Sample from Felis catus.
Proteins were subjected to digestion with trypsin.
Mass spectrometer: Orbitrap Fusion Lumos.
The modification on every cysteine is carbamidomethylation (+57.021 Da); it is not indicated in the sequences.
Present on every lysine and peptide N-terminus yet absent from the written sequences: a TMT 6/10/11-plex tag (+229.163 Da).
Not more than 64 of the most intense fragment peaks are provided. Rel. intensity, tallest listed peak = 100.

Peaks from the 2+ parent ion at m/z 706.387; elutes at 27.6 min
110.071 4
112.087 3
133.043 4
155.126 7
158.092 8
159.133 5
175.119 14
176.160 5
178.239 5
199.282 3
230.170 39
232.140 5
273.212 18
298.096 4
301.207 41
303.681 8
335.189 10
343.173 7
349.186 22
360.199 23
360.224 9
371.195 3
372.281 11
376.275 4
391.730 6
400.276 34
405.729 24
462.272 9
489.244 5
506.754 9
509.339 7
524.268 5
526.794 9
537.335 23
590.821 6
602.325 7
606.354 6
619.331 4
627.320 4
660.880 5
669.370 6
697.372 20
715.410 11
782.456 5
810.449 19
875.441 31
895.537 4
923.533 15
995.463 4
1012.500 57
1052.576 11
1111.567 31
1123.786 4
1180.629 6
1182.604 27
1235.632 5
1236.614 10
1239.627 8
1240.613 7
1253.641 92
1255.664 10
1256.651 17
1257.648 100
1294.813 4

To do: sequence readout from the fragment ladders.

In neutral form, the 2+ precursor at m/z 706.387 has a mass of 1410.759 Da.

y ions, from the C-terminus, starting at water plus a proton (19.018):
y1 175.119: +156.101 = R
y2 232.140: +57.021 = G
y3 360.199: +128.059 = Q
y4 489.244: +129.045 = E
y5 602.325: +113.081 = L/I
y6 715.410: +113.085 = L/I
y7 875.441: +160.031 = C(+57.02)
y8 1012.500: +137.059 = H
y9 1111.567: +99.067 = V
MH+ - last y ion: 300.20 = A with the terminal +229.16

b ladder, read from the N-terminal end, beginning with a proton (1.007):
b1 301.207: +300.200 = A with the terminal +229.16
b2 400.276: +99.069 = V
b3 537.335: +137.059 = H
b4 697.372: +160.037 = C(+57.02)
b5 810.449: +113.077 = L/I
b6 923.533: +113.084 = L/I
b7 1052.576: +129.043 = E
b8 1180.629: +128.053 = Q
Mass difference, last b ion to MH+ minus H2O: 213.13 = a gap, perhaps G + R, or N + V

matched_peptide = AVHCLLEQGR; calculated_mass = 1410.760 Da. These steps cannot tell L from I.

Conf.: 99%
Peak assignments: H immonium = 110.071; R-NH3 immonium = 112.087; C(cam) immonium = 133.043; y_1-NH3 = 158.092; y_1 = 175.119; cleaved tag = 230.170; y_2 = 232.140; a_1 = 273.212; internal HC = 298.096; b_1 = 301.207; y_3-NH3 = 343.173; y_3 = 360.199; internal LEQ = 371.195; a_2 = 372.281; b_2 = 400.276; b_5²⁺ = 405.729; b_6²⁺ = 462.272; y_4 = 489.244; y_8²⁺ = 506.754; a_3 = 509.339; internal HCLL = 524.268; b_7²⁺ = 526.794; b_3 = 537.335; b_8²⁺ = 590.821; y_5 = 602.325; b_9²⁺ = 619.331; a_4 = 669.370; b_4 = 697.372; y_6 = 715.410; a_5 = 782.456; b_5 = 810.449; y_7 = 875.441; a_6 = 895.537; b_6 = 923.533; y_8 = 1012.500; b_7 = 1052.576; y_9 = 1111.567; b_8 = 1180.629